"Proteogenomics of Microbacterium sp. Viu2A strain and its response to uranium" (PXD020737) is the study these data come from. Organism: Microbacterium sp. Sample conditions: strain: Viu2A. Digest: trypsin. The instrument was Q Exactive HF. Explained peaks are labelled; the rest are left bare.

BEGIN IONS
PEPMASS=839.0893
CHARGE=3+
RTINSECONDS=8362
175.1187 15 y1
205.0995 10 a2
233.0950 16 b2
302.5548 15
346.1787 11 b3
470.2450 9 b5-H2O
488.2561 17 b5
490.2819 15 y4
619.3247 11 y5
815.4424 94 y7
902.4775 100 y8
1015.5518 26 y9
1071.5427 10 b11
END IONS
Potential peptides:
#1 TMLAALGLDNAGADDALSPVEALMR - fairly high
PTMs: none
Molecular formula: C106H179N29O37S2
Share of listed intensity explained: 96%
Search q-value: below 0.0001
Source protein: Glycine dehydrogenase (decarboxylating) (gcvP, A0AAJ5SK22)
Position in protein: 36-60